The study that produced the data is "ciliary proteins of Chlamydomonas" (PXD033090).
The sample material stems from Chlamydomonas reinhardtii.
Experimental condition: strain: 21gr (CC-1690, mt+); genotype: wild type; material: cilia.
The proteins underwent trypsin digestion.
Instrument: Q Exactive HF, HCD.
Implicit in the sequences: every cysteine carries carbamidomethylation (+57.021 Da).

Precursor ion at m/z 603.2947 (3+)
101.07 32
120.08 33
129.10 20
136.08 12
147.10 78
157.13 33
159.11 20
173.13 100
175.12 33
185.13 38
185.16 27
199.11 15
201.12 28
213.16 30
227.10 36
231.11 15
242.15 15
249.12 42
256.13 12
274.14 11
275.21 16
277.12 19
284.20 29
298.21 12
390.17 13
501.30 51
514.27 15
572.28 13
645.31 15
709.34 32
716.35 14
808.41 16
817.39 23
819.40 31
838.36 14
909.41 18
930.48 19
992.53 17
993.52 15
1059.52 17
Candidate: EFVGSTQELTAMHTTR, secure
Modifications: none; Error: +2.9 ppm; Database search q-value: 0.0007; Precursor neutral mass: 1806.862 Da
Peaks accounted for: 175.12 = y1, 514.27 = y4, 645.31 = y5, 716.35 = y6, 817.39 = y7, 930.48 = y8, 1059.52 = y9, 277.12 = b2, 249.12 = a2, 101.07 = Q immonium, 120.08 = F immonium
Probable co-eluting peptide: VLALVHYYAR (2+, m/z 602.85): 213.16 = b2, 284.20 = b3, 572.28 = y4, 709.34 = y5, 808.41 = y6, 992.53 = y8